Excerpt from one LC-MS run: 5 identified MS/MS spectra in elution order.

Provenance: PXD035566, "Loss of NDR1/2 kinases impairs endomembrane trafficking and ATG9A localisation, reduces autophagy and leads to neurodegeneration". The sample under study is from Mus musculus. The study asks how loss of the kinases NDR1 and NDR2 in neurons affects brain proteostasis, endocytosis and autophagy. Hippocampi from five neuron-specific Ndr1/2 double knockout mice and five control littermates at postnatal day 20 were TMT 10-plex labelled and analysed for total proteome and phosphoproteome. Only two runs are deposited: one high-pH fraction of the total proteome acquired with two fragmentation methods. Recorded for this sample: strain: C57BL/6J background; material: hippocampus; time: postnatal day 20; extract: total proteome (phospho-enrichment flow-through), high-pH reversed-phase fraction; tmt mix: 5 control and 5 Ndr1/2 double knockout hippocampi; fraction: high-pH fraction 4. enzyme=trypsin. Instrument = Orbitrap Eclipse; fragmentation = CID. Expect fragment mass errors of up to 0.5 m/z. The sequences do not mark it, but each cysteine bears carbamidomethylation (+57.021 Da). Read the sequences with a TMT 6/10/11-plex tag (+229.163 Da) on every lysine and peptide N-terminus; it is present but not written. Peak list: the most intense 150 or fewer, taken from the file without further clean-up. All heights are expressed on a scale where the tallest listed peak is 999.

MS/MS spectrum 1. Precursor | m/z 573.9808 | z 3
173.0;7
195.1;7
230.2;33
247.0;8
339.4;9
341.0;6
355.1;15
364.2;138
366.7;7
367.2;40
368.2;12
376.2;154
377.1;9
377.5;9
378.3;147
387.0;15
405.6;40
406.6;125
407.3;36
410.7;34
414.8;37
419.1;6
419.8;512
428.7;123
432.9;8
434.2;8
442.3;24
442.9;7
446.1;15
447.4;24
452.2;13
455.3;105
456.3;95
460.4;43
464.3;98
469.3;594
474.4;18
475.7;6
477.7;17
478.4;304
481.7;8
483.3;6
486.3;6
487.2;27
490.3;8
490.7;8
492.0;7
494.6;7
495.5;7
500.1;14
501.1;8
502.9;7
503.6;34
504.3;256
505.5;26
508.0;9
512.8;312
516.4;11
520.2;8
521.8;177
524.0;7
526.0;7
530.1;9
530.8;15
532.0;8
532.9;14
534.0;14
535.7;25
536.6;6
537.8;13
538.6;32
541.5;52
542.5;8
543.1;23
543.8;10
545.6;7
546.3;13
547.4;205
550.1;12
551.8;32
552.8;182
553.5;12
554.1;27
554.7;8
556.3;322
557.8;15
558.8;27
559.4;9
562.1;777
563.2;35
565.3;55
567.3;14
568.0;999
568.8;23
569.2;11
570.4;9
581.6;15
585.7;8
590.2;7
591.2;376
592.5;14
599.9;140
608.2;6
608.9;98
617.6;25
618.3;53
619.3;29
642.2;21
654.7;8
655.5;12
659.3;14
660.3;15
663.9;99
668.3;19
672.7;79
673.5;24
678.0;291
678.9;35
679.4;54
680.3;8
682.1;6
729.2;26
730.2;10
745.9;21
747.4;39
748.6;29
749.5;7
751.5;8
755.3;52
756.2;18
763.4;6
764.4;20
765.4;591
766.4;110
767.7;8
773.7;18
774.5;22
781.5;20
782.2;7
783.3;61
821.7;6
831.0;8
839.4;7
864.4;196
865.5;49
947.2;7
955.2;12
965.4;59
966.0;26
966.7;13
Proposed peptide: HHGGHTVSSSQK (prob. 0.99)
Bond coverage: 8 of 11
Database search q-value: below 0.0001
Species: Mus musculus
Ions assigned: 367.2 is b_1 | 368.2 is b_1 M+1 | 376.2 is y_1 | 377.1 is y_1 M+1 | 378.3 is b_5^2+ | 419.8 is b_6-18^2+ | 428.7 is b_6^2+ | 469.3 is b_7-18^2+ | 478.4 is b_7^2+ | 504.3 is y_2 or b_2 | 512.8 is b_8-18^2+ | 521.8 is b_8^2+ | 551.8 is y_8^2+ | 556.3 is b_9-18^2+ | 565.3 is b_9^2+ | 568.0 is precursor-18^3+ | 591.2 is y_3 | 599.9 is b_10-18^2+ or y_10-18^2+ | 608.9 is b_10^2+ or y_10^2+ | 618.3 is b_4 | 619.3 is b_4 M+1 | 663.9 is b_11-18^2+ | 747.4 is y_5-18 | 755.3 is b_5 | 756.2 is b_5 M+1 | 765.4 is y_5 | 766.4 is y_5 M+1 | 864.4 is y_6 | 865.5 is y_6 M+1 | 965.4 is y_7

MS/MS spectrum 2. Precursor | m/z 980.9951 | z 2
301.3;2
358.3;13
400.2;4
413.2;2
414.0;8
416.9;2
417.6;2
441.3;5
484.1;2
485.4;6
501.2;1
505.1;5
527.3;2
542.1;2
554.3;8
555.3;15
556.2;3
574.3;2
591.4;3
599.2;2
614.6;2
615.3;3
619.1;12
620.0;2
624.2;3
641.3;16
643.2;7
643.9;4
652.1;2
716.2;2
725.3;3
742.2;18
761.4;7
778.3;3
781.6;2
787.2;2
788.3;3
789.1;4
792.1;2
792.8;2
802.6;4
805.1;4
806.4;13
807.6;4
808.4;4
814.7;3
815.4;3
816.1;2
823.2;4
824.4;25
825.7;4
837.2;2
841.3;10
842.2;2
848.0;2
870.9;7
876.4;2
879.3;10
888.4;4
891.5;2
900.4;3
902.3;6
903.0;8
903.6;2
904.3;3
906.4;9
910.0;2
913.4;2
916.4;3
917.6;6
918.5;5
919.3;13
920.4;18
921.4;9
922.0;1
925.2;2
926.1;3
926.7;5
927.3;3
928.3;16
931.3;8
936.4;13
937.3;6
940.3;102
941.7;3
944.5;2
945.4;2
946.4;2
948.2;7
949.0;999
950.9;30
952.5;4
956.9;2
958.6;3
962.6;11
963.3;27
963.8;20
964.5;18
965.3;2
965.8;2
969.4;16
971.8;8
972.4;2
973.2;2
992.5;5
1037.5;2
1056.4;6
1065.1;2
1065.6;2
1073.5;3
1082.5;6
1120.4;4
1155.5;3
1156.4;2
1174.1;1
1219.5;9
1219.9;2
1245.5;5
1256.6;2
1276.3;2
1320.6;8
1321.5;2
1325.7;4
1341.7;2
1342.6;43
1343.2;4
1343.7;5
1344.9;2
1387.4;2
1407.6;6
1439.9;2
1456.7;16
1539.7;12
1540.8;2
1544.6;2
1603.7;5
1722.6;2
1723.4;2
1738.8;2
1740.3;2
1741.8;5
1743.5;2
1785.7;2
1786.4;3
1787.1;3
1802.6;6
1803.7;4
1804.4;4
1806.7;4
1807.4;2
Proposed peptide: QM[Oxidation]NPYIQVTSHQNR (prob. 0.90)
Bond coverage: 1 of 13
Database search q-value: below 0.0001
Species: Mus musculus
Ions assigned: 824.4 is y_7-17 | 1342.6 is y_11

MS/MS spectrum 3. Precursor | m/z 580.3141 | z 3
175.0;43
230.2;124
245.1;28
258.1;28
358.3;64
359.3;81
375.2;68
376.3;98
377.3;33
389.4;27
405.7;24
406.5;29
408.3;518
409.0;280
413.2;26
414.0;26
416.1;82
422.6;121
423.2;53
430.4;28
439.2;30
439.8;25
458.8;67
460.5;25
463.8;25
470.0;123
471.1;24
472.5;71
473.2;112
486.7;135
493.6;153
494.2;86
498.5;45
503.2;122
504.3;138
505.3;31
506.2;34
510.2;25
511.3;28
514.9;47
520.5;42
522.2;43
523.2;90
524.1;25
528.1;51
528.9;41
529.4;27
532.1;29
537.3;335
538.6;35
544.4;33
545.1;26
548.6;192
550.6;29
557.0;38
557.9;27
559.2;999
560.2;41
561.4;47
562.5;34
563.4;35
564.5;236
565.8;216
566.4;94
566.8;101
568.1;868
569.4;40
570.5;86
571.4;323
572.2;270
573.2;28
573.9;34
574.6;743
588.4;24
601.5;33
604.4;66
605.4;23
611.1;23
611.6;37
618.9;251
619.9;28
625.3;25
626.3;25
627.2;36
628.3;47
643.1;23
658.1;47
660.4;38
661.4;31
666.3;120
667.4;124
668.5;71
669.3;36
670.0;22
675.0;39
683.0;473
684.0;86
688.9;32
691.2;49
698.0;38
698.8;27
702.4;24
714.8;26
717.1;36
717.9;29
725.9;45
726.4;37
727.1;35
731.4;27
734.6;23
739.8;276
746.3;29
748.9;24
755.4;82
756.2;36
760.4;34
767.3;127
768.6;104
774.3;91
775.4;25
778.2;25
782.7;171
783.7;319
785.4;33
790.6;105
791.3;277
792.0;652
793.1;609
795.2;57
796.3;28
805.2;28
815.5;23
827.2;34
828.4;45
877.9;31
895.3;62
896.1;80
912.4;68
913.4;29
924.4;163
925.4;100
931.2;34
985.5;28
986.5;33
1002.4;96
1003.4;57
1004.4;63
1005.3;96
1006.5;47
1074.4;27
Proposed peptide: ERISEQTYQLSR (prob. 0.99)
Bond coverage: 7 of 11
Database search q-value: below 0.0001
Species: Mus musculus
Ions assigned: 359.3 is b_1 | 486.7 is b_6^2+ | 503.2 is y_4 | 537.3 is b_7^2+ | 574.6 is precursor-18^3+ | 618.9 is b_8^2+ | 628.3 is b_3 | 666.3 is y_5 | 683.0 is b_9^2+ | 739.8 is b_10^2+ | 767.3 is y_6

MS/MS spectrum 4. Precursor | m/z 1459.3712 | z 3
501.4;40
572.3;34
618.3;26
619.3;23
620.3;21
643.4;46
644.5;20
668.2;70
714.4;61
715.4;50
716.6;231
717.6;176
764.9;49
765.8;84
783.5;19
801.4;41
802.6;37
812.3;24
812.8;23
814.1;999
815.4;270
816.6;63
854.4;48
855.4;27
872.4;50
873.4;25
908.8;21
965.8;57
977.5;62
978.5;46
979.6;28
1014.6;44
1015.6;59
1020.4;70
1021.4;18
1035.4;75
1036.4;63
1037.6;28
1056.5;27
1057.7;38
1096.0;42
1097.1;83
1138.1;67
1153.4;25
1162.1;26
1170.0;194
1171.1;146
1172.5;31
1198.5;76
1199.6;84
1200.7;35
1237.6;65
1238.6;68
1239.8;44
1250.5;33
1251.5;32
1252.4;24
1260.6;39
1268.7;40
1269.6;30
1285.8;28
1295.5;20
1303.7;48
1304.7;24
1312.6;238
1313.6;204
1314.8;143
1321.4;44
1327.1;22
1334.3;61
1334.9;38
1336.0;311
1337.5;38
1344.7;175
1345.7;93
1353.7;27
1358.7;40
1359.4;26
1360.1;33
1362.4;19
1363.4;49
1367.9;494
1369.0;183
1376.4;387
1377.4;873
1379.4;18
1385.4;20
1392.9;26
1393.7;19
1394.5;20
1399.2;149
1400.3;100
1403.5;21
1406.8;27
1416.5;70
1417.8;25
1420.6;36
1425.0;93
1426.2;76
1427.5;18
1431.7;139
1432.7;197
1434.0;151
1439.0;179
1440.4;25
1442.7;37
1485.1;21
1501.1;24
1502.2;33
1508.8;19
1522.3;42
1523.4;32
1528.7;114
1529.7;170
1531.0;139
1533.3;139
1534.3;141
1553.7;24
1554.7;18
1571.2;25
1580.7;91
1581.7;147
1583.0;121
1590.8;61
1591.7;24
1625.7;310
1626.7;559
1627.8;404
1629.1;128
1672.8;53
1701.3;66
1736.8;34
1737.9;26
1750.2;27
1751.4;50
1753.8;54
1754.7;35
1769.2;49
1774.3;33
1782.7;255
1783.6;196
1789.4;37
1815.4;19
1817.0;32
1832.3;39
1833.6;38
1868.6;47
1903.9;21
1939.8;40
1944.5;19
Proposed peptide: AAEAAASAYYNPGNPHNVYM[Oxidation]PTSQPPPPPYYPPEDK (prob. 0.99)
Bond coverage: 19 of 35
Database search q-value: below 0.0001
Species: Mus musculus
Ions assigned: 501.4 is b_3 | 572.3 is b_4 | 643.4 is b_5 | 644.5 is b_5 M+1 | 714.4 is b_6 | 716.6 is y_10^2+ | 801.4 is b_7 | 814.1 is y_5 | 854.4 is b_8-18 | 855.4 is b_8-18 M+1 | 872.4 is b_8 | 873.4 is b_8 M+1 | 977.5 is y_6 | 978.5 is y_6 M+1 | 1035.4 is b_9 | 1036.4 is b_9 M+1 | 1170.0 is b_20^2+ | 1198.5 is b_10 | 1237.6 is y_8 | 1312.6 is b_11 | 1313.6 is b_11 M+1 | 1336.0 is y_34^3+ | 1376.4 is b_24^2+ | 1425.0 is b_25^2+ | 1431.7 is y_10 | 1528.7 is y_11 | 1580.7 is b_14 | 1625.7 is y_12 | 1753.8 is y_13 | 1754.7 is y_13 M+1

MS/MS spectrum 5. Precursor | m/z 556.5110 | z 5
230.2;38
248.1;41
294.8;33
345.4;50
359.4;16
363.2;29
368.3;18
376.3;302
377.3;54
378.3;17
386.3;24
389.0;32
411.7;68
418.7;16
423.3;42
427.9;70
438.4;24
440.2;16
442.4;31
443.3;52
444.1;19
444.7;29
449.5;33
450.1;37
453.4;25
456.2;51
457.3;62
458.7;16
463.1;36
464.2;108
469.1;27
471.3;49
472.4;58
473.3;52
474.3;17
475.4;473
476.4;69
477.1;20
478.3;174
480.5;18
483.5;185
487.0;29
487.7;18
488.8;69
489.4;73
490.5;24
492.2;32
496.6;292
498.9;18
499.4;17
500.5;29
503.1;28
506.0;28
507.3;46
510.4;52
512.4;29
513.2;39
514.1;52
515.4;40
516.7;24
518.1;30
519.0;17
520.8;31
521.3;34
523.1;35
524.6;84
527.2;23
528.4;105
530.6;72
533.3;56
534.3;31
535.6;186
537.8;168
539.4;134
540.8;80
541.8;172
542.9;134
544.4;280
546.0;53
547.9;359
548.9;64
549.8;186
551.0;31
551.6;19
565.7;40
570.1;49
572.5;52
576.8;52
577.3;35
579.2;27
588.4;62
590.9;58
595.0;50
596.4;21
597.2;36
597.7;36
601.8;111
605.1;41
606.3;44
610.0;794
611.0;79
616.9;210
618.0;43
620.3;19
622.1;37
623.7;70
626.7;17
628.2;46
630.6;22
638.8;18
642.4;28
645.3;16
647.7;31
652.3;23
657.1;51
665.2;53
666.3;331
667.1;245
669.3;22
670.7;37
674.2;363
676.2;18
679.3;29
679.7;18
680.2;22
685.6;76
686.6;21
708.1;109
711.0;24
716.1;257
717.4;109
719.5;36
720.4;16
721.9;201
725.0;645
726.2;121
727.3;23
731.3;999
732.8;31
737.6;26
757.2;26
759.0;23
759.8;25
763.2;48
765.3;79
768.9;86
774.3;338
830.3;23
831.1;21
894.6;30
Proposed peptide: DFQREAELLTNLQHEHIVK (prob. 0.99)
Bond coverage: 10 of 18
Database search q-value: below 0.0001
Species: Mus musculus
Ions assigned: 376.3 is y_1 | 377.3 is y_1 M+1 | 464.2 is a_2 | 475.4 is y_2 | 476.4 is y_2 M+1 | 483.5 is y_10^3+ | 492.2 is b_2 | 496.6 is y_6^2+ | 601.8 is y_13^3+ | 610.0 is b_8^2+ | 616.9 is y_8^2+ | 666.3 is b_9^2+ | 674.2 is y_9^2+ | 708.1 is b_10-18^2+ | 717.4 is b_10^2+ | 731.3 is b_16^3+ | 768.9 is b_17^3+ | 774.3 is b_11^2+